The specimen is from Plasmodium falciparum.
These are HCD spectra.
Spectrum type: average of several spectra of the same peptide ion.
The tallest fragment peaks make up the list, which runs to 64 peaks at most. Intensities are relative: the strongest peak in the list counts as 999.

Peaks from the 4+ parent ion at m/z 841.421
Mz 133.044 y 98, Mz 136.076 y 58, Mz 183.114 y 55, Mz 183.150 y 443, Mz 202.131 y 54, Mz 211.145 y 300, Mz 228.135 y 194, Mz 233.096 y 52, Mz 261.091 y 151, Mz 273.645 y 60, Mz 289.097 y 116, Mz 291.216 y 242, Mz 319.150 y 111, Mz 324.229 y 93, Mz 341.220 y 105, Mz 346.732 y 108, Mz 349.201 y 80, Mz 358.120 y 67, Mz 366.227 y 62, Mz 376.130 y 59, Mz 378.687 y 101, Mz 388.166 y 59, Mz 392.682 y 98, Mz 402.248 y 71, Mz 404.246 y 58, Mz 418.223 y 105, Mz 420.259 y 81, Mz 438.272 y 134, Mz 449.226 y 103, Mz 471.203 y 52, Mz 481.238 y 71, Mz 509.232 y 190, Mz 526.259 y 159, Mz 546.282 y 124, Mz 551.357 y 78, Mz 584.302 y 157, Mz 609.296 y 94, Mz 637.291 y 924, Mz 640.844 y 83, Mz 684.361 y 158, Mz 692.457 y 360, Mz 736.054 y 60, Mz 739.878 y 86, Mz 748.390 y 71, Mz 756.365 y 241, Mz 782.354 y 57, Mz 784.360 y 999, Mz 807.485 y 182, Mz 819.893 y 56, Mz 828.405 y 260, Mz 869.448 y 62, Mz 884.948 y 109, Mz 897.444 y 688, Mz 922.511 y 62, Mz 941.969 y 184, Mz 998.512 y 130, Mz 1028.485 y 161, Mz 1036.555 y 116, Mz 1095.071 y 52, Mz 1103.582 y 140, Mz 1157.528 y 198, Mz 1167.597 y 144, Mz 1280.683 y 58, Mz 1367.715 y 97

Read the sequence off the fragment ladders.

The precursor m/z of 841.421 at charge 4+ translates to a neutral mass of 3361.655 Da.

y ladder, starting at 19.018 for water plus a proton, read from the C-terminus:
y1 291.216: +272.198 = K(+144.10)
y2 420.259: +129.043 = E
y3 692.457: +272.198 = K(+144.10)
y4 807.485: +115.028 = D
y5 922.511: +115.026 = D
y6 1036.555: +114.044 = N
y7 1167.597: +131.042 = M
y8 1280.683: +113.086 = L/I
From the last y ion to the whole peptide (MH+): 2081.98 = an unresolved gap

Beginning at a proton (1.007), read the b ions from the N-terminus:
b1 202.131: +201.124 = G with the terminal +144.10
b2 349.201: +147.070 = F
b? 509.232: +160.031 = a gap (could be C + G, in either order)
b? 637.291: +128.059 = Q
b? 784.360: +147.069 = F
b? 897.444: +113.084 = L/I
b? 1028.485: +131.041 = M
b? 1157.528: +129.043 = E

Across the two ladders, b 1157.528 to the complement of y 1280.683: 925.46 = an unresolved gap

What the steps support is [+144.1021]-GF[gap 160.031]QFLME[gap 925.46]LMNDDK[+144.1021]EK[+144.1021]; they leave the rest open. L is written for L/I.

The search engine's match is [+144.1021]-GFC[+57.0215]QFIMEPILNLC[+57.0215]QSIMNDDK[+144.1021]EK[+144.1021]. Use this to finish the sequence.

The gap of 160.031 is C[+57.0215], calculated 160.031.
The gap of 925.46 is PILNLC[+57.0215]QS, calculated 925.469.
The peptide's calculated mass is 3361.654 Da.

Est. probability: 99%
Interpreted peaks: immonium C(cam) = 133.04, internal PI-CO = 183.15, b1 = 202.13, internal PI = 211.15, internal LN = 228.14, internal ME-CO = 233.10, internal ME = 261.09, internal C[+57.0215]Q = 289.10, y1 = 291.22, internal PIL = 324.23, internal ILN = 341.22, y3 2+ = 346.73, b2 = 349.20, internal C[+57.0215]QS-H2O = 358.12, internal C[+57.0215]QS = 376.13, internal NLC[+57.0215] = 388.17, y2-H2O = 402.25, y4 2+ = 404.25, y2 = 420.26, internal PILN = 438.27, a3 = 481.24, b3 = 509.23, internal PILNL = 551.36, y7 2+ = 584.30, a4 = 609.30, b4 = 637.29, y8 2+ = 640.84, y9 2+ = 684.36, y3 = 692.46, y16 3+ = 736.05, y10-NH3 2+ = 739.88, y10 2+ = 748.39, a5 = 756.37, b5 = 784.36, y4 = 807.49, y11-NH3 2+ = 819.89, y11 2+ = 828.41, a6 = 869.45, y12 2+ = 884.95, b6 = 897.44, y5 = 922.51, y13 2+ = 941.97, y14 2+ = 998.51, b7 = 1028.49, y6 = 1036.56, y16-NH3 2+ = 1095.07, y16 2+ = 1103.58, b8 = 1157.53, y7 = 1167.60, y8 = 1280.68